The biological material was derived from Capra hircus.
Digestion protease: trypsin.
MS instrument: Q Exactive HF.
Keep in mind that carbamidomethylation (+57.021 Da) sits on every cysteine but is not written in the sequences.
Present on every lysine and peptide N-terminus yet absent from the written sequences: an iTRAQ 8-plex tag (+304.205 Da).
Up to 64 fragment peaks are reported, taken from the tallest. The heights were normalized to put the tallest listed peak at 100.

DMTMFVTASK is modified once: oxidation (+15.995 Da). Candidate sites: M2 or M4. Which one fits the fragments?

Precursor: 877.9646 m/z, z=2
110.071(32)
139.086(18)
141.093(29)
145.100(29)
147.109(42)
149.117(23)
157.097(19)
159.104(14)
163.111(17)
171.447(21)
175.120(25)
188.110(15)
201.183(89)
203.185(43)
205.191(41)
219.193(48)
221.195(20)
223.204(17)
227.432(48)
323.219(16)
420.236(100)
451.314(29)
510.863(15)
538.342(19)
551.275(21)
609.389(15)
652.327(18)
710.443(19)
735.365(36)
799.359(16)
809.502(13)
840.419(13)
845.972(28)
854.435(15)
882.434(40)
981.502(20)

It is M4, and not M2, that fits b2 at 551.275 and b3 at 652.327. The site of modification is M4; the peptide is DMTM(+15.99)FVTASK.

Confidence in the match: 99%
Annotation:
- 420.236: b1
- 882.434: b5-CH4SO
- 735.365: b4-CH4SO
- 451.314: y1
- 551.275: b2
- 981.502: b6-CH4SO
- 538.342: y2
- 710.443: y4
- 652.327: b3
- 799.359: b4
- 609.389: y3
- 809.502: y5